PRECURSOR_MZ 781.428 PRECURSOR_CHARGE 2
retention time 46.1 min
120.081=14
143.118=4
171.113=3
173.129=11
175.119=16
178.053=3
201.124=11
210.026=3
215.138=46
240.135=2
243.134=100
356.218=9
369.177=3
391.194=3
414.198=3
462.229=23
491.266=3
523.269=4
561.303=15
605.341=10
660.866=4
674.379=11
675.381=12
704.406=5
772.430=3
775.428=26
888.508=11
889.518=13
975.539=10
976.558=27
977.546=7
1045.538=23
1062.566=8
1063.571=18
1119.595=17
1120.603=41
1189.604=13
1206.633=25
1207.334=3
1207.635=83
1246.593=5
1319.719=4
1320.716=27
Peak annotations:
- 143.118: internal VA-CO
- 171.113: internal VA
- 173.129: internal IS-CO
- 175.119: y1
- 201.124: internal IS
- 215.138: a2
- 243.134: b2
- 356.218: b3
- 391.194: y3
- 462.229: y4
- 561.303: y5
- 674.379: y6
- 772.430: parent-H2O²⁺
- 775.428: y7
- 888.508: y8
- 975.539: y9
- 1045.538: y10-NH3
- 1062.566: y10
- 1119.595: y11
- 1189.604: y12-NH3
- 1206.633: y12
- 1319.719: y13
ID: LEISGSSLTLVATDR
Posterior probability: 0.99
Theoretical neutral mass: 1560.8359 Da
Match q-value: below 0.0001
Protein's organism: Amycolatopsis mediterranei

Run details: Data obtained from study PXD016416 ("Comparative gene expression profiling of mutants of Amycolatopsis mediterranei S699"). Sample origin: Amycolatopsis mediterranei S699. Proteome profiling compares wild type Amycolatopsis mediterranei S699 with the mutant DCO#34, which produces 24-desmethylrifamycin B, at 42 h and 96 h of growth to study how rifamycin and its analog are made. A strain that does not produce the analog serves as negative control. Sample details: material: cells. The protein sample was treated with trypsin for digestion. Instrument | Q Exactive.